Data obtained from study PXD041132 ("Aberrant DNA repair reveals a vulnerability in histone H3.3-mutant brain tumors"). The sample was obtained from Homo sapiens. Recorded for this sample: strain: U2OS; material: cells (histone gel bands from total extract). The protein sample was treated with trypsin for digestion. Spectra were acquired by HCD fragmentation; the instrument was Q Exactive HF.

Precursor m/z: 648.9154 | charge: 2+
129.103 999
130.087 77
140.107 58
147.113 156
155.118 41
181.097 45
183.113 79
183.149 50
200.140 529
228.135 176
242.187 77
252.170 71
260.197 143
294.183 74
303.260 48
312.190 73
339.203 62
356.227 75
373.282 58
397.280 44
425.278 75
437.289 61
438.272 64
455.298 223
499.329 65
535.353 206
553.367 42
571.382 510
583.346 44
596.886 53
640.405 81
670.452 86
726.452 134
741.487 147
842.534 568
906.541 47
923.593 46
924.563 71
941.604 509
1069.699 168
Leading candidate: NLKVTAVPTLLK (confident, 99%)
Mods: none; Molecular formula: C60H109N15O16; Precursor mass error: -1.1 ppm; Matched intensity: 89%; Backbone bonds with an ion: 9 of 11; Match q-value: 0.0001; Neutral mass: 1295.816 Da; Order taken from the database: N1-L2, P8-T9
Fragment ions:
147.113: y1+ +K
260.197: y2+ +L
373.282: y3+ +L
571.382: y5+ +PT
670.452: y6+ +V
741.487: y7+ +A
842.534: y8+ +T
941.604: y9+ +V
1069.699: y10+ +K
535.353: y10++
228.135: b2+ +NL
356.227: b3+ +K
455.298: b4+ +V
726.452: b7+ +TAV
129.103: y1-H2O+
130.087: y1-NH3+
242.187: y2-H2O+
553.367: y5-H2O+
923.593: y9-H2O+
339.203: b3-NH3+
437.289: b4-H2O+
438.272: b4-NH3+
906.541: b9-H2O+
200.140: a2+
640.405: parent-NH3++
294.183: internal PTL-H2O
312.190: internal PTL
425.278: internal PTLL